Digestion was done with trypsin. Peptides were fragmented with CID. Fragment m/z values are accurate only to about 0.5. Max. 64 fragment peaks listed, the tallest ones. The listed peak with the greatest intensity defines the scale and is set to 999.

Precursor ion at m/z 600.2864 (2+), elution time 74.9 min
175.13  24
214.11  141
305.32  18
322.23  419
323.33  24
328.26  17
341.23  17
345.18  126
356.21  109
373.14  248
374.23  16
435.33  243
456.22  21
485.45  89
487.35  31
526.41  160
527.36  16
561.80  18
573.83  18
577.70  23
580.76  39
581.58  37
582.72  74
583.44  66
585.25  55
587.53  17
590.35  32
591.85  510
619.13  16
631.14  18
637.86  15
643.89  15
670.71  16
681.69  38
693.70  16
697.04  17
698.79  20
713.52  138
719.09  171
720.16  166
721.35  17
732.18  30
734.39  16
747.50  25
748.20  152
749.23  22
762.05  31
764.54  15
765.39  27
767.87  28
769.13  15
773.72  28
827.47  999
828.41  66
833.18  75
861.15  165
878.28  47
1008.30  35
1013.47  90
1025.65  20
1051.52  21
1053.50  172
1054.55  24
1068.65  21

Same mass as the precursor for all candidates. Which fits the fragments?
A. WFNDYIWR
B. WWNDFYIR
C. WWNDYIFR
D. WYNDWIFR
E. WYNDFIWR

(C)

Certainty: 99%
Assignments: 827.47: y6, 322.23: y2, 373.14: b2, 435.33: y3, 748.20: b5-NH3, 713.52: y5, 345.18: a2, 356.21: b2-NH3, 1013.47: y7, 828.41: y6 iso1, 585.25: b4-NH3, 878.28: b6, 487.35: b3, 765.39: b5, 747.50: b5-H2O, 175.13: y1, 749.23: b5-NH3 iso1, 374.23: b2 iso1